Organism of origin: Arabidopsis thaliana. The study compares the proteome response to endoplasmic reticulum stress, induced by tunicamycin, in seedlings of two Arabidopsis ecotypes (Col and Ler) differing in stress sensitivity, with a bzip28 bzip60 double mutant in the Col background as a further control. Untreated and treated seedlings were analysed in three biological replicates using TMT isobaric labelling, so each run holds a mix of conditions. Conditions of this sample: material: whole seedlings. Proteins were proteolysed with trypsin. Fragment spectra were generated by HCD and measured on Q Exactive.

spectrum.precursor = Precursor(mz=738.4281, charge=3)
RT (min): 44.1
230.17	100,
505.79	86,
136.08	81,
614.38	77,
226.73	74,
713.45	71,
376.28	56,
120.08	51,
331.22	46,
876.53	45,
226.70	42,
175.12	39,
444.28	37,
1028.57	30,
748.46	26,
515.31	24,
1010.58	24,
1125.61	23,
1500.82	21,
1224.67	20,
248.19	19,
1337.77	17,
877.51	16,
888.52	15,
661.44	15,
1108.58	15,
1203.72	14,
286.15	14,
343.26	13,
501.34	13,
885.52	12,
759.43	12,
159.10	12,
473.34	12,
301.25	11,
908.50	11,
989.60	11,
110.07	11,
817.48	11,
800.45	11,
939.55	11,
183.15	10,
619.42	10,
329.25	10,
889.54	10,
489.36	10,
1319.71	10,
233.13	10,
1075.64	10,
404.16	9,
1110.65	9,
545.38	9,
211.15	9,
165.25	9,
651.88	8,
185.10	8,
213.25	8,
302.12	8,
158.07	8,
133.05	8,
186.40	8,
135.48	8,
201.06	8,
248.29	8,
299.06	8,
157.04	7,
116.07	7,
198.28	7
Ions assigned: 175.12 = y1, 661.44 = y3, 331.22 = y3^2, 939.55 = y5, 1010.58 = y6, 505.79 = y6^2, 1125.61 = y7, 1224.67 = y8, 1337.77 = y9, 1500.82 = y10, 800.45 = y11^2, 885.52 = y13^2, 329.25 = b1, 444.28 = b2, 515.31 = b3, 614.38 = b4, 713.45 = b5, 876.53 = b6, 989.60 = b7, 1203.72 = b9, 759.43 = y4-NH3, 1108.58 = y7-NH3, 1319.71 = y9-H2O, 301.25 = a1, 286.15 = internal-DAV, 136.08 = imm(Y), 230.17 = tag ion, 877.51 = b6 isotope
Top hit: [TMT6plex]-VDAVVYLVDAYDK[TMT6plex]ER (high)
Elemental formula: C95[13C]8H163N21[15N]2O30; Neutral mass: 2212.262 Da; Order taken from the database: Y11-D12, K13-E14